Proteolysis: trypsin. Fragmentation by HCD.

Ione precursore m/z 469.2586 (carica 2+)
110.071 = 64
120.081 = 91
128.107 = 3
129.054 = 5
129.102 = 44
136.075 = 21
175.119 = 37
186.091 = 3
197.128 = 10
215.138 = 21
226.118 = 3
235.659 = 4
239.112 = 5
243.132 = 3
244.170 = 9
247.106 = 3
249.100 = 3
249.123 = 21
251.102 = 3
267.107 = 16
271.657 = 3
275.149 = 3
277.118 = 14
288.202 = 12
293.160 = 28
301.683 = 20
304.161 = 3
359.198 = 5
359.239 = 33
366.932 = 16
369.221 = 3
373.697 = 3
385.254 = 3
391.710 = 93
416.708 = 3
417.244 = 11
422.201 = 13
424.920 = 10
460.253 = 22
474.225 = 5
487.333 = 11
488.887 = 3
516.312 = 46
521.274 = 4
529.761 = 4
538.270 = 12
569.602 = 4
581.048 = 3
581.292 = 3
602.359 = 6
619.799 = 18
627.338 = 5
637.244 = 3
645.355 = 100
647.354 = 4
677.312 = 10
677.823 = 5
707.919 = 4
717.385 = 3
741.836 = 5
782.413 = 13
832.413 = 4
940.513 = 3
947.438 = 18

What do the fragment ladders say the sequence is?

The precursor m/z of 469.2586 at charge 2+ translates to a neutral mass of 936.503 Da.

y series read C-terminus first; origin at water plus a proton (19.018):
y1 175.119: +156.101 = R
y2 304.161: +129.042 = E
y3 417.244: +113.083 = L/I
y4 516.312: +99.068 = V
y5 645.355: +129.043 = E
y6 782.413: +137.058 = H
The last y ion falls 155.10 short of MH+, which corresponds to L/I with the terminal +42.01

b-ion ladder, read starting at the N-terminus, from a single proton (1.007):
b 293.160: +292.153 = a gap, left open
b 422.201: +129.041 = E
b 521.274: +99.073 = V
The gap from the last b ion to the whole peptide (MH+, less water) is 398.23, which corresponds to a gap, left open

Match = [+42.0106]-LHEVLER, mass (calc.) = 936.503 Da. Note that the steps do not separate L from I.

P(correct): 99%
Peak assignments: {"175.119": "y1", "304.161": "y2", "417.244": "y3", "516.312": "y4", "645.355": "y5", "782.413": "y6", "391.710": "y6++", "293.160": "b2", "422.201": "b3", "521.274": "b4", "275.149": "b2-H2O", "128.107": "a1", "460.253": "prec-H2O++", "215.138": "internal LE-CO", "239.112": "internal HE-CO", "243.132": "internal LE", "249.100": "internal HE-H2O", "267.107": "internal HE", "110.071": "immonium H"}